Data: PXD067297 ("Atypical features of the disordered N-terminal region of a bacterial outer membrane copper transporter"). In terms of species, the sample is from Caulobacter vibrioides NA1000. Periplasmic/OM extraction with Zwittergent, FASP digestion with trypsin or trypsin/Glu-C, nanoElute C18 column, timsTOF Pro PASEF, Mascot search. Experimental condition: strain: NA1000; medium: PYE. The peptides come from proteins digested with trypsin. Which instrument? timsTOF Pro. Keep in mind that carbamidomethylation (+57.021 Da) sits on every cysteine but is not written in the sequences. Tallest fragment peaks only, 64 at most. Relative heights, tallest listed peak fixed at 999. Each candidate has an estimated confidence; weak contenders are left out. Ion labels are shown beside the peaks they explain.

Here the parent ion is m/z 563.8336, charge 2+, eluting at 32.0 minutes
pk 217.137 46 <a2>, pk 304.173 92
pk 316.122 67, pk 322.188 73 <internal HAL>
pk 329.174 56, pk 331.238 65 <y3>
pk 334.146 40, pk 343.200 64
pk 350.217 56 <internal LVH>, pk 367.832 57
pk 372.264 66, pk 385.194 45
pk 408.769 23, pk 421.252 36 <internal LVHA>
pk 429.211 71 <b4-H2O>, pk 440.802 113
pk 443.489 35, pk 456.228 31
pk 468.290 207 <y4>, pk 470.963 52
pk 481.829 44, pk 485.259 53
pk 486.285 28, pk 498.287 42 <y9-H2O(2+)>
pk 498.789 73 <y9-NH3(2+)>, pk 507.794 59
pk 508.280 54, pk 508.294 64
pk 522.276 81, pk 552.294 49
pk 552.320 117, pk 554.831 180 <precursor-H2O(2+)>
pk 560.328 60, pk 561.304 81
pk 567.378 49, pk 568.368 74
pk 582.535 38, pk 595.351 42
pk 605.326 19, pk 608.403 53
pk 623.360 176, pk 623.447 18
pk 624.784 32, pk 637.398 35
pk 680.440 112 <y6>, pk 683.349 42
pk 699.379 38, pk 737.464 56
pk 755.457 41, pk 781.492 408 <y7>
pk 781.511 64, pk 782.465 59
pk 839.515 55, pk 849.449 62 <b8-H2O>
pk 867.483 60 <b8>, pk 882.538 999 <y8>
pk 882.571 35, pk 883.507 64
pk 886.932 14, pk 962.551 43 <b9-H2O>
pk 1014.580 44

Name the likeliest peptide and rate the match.
LMTTLVHALK
Assignment confidence: 0.99
Alternative assignments: none in contention

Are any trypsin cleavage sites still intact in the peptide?
Count: 0.

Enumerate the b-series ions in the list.
b8.

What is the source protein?
3-ketoacyl-CoA thiolase (CCNA_00820, A0A0H3C6D4), residues 355 to 364.